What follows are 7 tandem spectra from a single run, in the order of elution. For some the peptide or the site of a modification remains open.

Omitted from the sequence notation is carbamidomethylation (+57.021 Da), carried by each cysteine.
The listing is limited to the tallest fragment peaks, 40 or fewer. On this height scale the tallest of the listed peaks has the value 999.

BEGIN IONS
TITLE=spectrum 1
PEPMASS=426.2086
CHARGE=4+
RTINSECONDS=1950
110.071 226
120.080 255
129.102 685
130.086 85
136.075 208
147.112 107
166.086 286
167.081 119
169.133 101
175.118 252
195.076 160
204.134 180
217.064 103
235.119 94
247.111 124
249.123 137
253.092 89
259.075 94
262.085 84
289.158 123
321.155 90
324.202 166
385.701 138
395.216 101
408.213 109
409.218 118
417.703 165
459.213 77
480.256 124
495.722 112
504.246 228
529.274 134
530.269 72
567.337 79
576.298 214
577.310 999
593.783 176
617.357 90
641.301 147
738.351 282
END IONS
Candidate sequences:
  VRDSATYLAEHM[+15.9949]HR (about even)
Marked peaks:
  175.118 y1
  459.213 y3
  529.274 b5
  395.216 y3-CH4SO
  120.080 b2-NH3^2
  480.256 b9-H2O^2
  110.071 imm. H
  136.075 imm. Y

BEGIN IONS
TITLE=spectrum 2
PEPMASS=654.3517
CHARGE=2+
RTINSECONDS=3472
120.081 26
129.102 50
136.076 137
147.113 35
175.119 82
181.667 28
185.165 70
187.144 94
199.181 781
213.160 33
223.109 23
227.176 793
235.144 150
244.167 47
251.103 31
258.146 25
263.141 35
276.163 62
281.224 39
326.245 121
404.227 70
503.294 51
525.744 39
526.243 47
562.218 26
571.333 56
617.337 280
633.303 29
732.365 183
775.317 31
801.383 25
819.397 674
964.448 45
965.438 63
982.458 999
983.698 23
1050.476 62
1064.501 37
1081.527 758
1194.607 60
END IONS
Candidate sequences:
  ILVYSDNVQTR (almost certain)
PTMs: none; Bond coverage: 10 of 10; Taxon: Mycobacterium tuberculosis
Marked peaks:
  175.119 y1
  276.163 y2
  404.227 y3
  503.294 y4
  617.337 y5
  732.365 y6
  819.397 y7
  982.458 y8
  1081.527 y9
  1194.607 y10
  227.176 b2
  326.245 b3
  801.383 y7-H2O
  964.448 y8-H2O
  965.438 y8-NH3
  1064.501 y9-NH3
  199.181 a2
  185.165 int LV-CO
  213.160 int LV
  223.109 int YS-CO
  235.144 int VY-CO
  251.103 int YS
  263.141 int VY
  136.076 imm. Y

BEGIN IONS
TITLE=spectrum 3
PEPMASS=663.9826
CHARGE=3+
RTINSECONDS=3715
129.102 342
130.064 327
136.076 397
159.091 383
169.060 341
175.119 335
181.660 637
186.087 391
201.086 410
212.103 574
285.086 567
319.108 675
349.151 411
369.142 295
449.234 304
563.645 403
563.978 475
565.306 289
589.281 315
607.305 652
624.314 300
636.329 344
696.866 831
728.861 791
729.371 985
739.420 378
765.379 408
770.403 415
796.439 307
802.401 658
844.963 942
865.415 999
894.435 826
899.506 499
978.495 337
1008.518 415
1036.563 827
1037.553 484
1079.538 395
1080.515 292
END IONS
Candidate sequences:
  EGAEFGAGPHGM[+15.9949]LIGTTGSGK (highly likely)
PTMs: oxidation on M12; Bond coverage: 5 of 20; Taxon: Mycobacterium tuberculosis
Marked peaks:
  449.234 y5
  607.305 y7
  636.329 y13^2
  728.861 y16^2
  802.401 y17^2
  129.102 y1-H2O
  696.866 y16-CH4SO^2
  770.403 y17-CH4SO^2
  169.060 b2-H2O
  369.142 b4-H2O
Likely co-fragmented peptide: ANYIGQDGLYGR (2+), giving y1 175.119, b2 186.087, b3 349.151, y5 565.306, y8 865.415, y9 978.495

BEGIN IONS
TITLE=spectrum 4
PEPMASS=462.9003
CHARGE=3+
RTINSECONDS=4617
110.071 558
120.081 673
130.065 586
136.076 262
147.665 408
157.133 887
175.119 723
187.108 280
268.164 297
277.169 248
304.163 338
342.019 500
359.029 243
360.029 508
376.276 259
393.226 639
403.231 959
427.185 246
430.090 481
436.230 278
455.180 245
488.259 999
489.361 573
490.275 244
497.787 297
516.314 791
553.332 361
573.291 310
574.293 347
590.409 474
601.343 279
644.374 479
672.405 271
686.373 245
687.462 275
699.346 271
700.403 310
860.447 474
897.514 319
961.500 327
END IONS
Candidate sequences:
  EEDVVDVINQAR (highly likely)
PTMs: none; Bond coverage: 4 of 11; Taxon: Mycobacterium tuberculosis
Marked peaks:
  175.119 y1
  488.259 y4
  601.343 y5
  700.403 y6
  455.180 b4-H2O
Likely co-fragmented peptide: HGVVPPLLHFNR (3+), giving b4 393.226, y3 436.230, b5 490.275, y4 573.291, y5 686.373

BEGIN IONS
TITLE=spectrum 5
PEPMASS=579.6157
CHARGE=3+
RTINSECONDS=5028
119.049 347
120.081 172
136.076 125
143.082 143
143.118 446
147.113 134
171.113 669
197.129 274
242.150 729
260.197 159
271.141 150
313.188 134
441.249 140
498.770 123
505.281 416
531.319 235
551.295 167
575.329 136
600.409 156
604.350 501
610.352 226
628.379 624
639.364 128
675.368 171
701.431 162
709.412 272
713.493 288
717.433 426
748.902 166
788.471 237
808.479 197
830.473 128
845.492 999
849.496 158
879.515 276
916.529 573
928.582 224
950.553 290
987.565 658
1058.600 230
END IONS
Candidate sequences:
  ELAYMHAEGFAAGELK (about even)
Marked peaks:
  147.113 y1
  260.197 y2
  120.081 imm. F
  136.076 imm. Y
Likely co-fragmented peptide: VAAAGAIVGAVMK (2+), giving b2 171.113, b3 242.150, b4 313.188, b6 441.249, y5 505.281, y6 604.350, y7 717.433, y8 788.471, y9 845.492, y10 916.529, y11 987.565, y12 1058.600

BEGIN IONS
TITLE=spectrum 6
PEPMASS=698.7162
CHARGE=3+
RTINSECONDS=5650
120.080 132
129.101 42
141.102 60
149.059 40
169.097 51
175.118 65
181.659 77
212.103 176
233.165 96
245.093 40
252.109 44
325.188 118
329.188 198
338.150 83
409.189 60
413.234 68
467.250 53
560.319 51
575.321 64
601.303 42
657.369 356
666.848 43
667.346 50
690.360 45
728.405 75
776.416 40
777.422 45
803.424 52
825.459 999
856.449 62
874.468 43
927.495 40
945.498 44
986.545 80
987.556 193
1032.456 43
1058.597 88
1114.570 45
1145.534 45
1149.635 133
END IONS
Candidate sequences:
  FIDAATLAAAPNLPAPSAQVR (highly likely)
PTMs: none; Bond coverage: 8 of 20; Taxon: Mycobacterium tuberculosis
Marked peaks:
  175.118 y1
  560.319 y5
  657.369 y6
  329.188 y6^2
  728.405 y7
  825.459 y8
  413.234 y8^2
  1149.635 y11
  575.321 y11^2
  803.424 b8
  874.468 b9
  945.498 b10
  601.303 b6-H2O
  856.449 b9-H2O
  927.495 b10-H2O
  233.165 a2
  141.102 int AP-CO
  169.097 int AP
  212.103 int PN
  325.188 int PNL
  120.080 imm. F

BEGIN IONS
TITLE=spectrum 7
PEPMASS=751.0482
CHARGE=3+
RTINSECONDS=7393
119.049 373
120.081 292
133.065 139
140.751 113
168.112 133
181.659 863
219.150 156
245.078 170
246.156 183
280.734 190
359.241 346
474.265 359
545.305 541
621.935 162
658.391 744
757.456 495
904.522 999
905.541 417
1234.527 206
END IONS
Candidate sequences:
  ATSMSEAQLADEIFVIADLAR (highly likely)
PTMs: none; Bond coverage: 8 of 20; Taxon: Mycobacterium tuberculosis
Marked peaks:
  246.156 y2
  359.241 y3
  474.265 y4
  545.305 y5
  658.391 y6
  757.456 y7
  904.522 y8
  1234.527 b12
  245.078 int DE
  120.081 imm. F

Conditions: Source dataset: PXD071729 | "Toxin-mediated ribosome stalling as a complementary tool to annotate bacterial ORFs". This one is from Mycobacterium tuberculosis H37Rv. Cleaved with trypsin. The mass spectrometer was Orbitrap Eclipse.